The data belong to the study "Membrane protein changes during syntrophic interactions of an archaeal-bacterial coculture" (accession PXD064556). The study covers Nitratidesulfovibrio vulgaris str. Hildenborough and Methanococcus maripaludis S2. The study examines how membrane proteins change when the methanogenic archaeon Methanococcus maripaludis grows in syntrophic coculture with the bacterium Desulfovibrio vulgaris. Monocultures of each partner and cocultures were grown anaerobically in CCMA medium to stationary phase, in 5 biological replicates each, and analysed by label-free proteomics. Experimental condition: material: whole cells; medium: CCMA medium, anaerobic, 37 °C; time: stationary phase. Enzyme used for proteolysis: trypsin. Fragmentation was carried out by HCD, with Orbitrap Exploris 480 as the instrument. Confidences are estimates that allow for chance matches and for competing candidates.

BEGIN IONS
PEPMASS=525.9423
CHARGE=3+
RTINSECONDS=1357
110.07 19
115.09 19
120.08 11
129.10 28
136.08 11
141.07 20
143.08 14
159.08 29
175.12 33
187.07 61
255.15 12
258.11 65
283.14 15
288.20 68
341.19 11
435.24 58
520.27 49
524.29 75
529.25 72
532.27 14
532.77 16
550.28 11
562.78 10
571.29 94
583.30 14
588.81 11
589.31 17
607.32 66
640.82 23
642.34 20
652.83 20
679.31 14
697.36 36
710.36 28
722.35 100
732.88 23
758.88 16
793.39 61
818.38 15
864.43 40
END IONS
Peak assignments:
  175.12 y1 +R
  435.24 y3 +YP
  679.31 y5 +ED
  524.29 y8++ +IVR
  710.36 y11++ +AWD
  529.25 b4
  642.34 b5 +I
  571.29 b9++
  652.83 b10++ +Y
  255.15 y2-NH3
  818.38 y6-NH3
  562.78 b9-NH3++
  520.27 prec-NH3+++
  136.08 imm(Y)
Sequence: RAWDIVREDYPR (prob. 0.99)
Modifications: none; Calculated mass: 1574.7954 Da; Bond coverage: 7 of 11; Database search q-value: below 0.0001; Protein match: CBS domain protein (DVU_2516, Q728T6); Residues the ladder does not order: A2-D4, V6-R7, E8-D9
Looks chimeric with: ADAADGFDIR, charge 2, m/z 525.75; its peaks: b2 187.07, b3 258.11, y2 288.20, y5 607.32, y6 722.35, y7 793.39, y8 864.43